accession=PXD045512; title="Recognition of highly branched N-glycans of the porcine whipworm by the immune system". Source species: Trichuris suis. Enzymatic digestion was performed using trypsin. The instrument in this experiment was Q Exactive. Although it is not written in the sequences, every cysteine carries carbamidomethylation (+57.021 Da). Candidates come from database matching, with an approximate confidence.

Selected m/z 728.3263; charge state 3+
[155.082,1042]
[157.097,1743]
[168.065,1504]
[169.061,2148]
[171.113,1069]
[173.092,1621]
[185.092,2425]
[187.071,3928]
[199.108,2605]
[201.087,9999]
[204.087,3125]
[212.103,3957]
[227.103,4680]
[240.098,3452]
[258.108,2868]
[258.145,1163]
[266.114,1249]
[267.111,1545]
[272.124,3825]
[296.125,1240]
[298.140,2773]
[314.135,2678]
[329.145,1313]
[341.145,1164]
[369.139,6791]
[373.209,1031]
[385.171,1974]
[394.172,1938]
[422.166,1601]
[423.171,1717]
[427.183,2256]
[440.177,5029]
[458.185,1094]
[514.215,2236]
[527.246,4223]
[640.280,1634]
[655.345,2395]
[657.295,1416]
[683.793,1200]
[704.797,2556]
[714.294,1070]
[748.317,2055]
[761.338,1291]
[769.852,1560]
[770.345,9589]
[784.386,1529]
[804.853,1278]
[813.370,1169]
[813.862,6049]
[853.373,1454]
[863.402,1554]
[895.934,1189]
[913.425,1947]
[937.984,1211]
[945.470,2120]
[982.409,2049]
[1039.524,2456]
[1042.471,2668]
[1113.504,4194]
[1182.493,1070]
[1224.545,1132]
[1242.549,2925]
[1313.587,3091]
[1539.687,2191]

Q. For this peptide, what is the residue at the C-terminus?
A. The residue is leucine or isoleucine (L/I).

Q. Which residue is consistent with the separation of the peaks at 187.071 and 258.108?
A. The gap is 71.037, which matches alanine (A), residue mass 71.037.

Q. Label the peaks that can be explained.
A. 201.087: int AE, 770.345: y13^2, 369.139: b4-H2O, 813.862: y14^2, 440.177: b5-H2O, 227.103: int PE, 527.246: y4, 1113.504: y9, 187.071: b2, 272.124: int AEA, 240.098: b3-H2O, 1313.587: y11, 1242.549: y10, 258.108: b3, 298.140: int PEA, 314.135: int SPE, 1042.471: y8, 199.108: int PE-CO, 185.092: int SP, 655.345: y5, 427.183: int PEAE, 1539.687: y13, 169.061: b2-H2O, 385.171: int SPEA, 913.425: y7, 157.097: int SP-CO, 173.092: int AE-CO, 863.402: y15^2, 267.111: int HE, 784.386: y6, 657.295: y11^2, 329.145: int GAEA, 761.338: y13-H2O^2, 804.853: y14-H2O^2, 296.125: int SPE-H2O, 258.145: int EK, 1224.545: y10-H2O, 458.185: b5, 171.113: int AV

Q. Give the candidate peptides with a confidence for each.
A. EGAEAVSPEAEAEQ(deam)EKHEEL 0.99

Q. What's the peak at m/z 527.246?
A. The identity of the m/z 527.246 peak is y4: the last 4 residues (HEEL), charge 1+.